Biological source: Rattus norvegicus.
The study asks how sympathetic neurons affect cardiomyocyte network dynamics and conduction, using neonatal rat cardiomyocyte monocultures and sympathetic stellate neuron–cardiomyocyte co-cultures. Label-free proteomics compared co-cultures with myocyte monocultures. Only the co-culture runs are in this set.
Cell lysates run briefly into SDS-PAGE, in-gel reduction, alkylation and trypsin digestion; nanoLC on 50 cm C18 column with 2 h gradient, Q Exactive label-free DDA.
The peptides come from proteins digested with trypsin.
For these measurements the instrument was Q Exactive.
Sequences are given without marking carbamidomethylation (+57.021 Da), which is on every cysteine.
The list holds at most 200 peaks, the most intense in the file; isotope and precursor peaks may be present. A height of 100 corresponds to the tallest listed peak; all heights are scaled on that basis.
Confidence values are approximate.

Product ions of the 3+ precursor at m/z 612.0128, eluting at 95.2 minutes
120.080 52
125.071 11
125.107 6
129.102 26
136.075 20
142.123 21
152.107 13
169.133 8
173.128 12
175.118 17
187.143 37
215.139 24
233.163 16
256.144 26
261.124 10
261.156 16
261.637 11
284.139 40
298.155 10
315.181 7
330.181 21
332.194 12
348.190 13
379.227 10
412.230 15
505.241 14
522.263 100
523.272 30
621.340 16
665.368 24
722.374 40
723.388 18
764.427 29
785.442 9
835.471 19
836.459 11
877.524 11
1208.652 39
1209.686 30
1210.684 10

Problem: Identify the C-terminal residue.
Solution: R, arginine.

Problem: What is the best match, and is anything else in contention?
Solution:
1. LTPWKPYILTVPSYR 0.99

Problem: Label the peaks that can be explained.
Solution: 136.075 imm(Y) | 175.118 y1 | 187.143 a2 | 215.139 b2 | 256.144 int(PW-CO) | 261.124 int(PY) | 261.637 y4^2 | 284.139 int(PW) | 315.181 int(WK) | 412.230 int(PWK) | 505.241 y4-NH3 | 522.263 y4 | 621.340 y5 | 722.374 y6 | 835.471 y7 | 1208.652 y10

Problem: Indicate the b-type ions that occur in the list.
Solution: b2.

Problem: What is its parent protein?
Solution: Complement C4 (C4, P08649), residues 243 to 257 (other genes whose proteins hold it: 2).

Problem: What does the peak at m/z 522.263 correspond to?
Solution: Assignment for m/z 522.263: y4, i.e. the last 4 residues (PSYR), charge 1+.